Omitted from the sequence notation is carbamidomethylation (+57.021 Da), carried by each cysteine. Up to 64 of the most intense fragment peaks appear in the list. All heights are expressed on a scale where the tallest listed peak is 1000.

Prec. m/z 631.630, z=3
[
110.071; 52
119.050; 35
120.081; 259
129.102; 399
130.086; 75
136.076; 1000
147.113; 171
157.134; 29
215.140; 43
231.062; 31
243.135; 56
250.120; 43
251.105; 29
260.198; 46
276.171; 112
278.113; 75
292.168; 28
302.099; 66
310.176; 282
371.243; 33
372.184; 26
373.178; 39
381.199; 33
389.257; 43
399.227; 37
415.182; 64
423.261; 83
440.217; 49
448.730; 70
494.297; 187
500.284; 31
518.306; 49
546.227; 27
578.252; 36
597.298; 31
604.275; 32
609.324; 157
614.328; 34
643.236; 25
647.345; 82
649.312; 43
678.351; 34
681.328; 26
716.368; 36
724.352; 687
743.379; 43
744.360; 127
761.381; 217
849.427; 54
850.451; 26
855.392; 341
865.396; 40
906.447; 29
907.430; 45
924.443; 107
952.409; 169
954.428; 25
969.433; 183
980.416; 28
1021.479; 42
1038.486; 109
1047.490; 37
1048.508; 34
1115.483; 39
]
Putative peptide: FKLEENYNMN(+0.98)DALYK
How sure: 99%
Other candidates: none
Formula: C85H125N19O28S
Matched intensity: 84%
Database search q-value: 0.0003
Order not fixed by the main ion series: F1-K2
Fragment ions: 136.076 -> immonium Y; 724.352 -> y6; 129.102 -> y1-H2O; 855.392 -> y7; 310.176 -> y2; 120.081 -> immonium F; 761.381 -> b6; 494.297 -> y4; 969.433 -> y8; 147.113 -> y1; 952.409 -> y8-NH3; 609.324 -> y5; 744.360 -> b6-NH3; 276.171 -> b2; 1038.486 -> b8; 924.443 -> b7; 423.261 -> y3; 647.345 -> b5; 130.086 -> y1-NH3; 278.113 -> internal-NY; 302.099 -> internal-N(+0.98)DA; 415.182 -> internal-N(+0.98)DAL; 243.135 -> internal-LE; 907.430 -> b7-NH3; 743.379 -> b6-H2O; 389.257 -> b3; 215.140 -> internal-LE-CO; 250.120 -> internal-NY-CO; 1115.483 -> y9-NH3; 381.199 -> b6 2+; 371.243 -> b3-H2O; 500.284 -> b4-H2O; 231.062 -> internal-N(+0.98)D; 906.447 -> b7-H2O; 292.168 -> y2-H2O

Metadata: Sample source (organism): Mus musculus. Conditions of this sample: material: primary myoblasts; genotype: floxed control (Tnf flox); time: 2 days differentiation; extract: cytoplasmic protein fraction. The digesting enzyme was trypsin. MS instrument: Orbitrap Exploris 480 | fragmentation: HCD.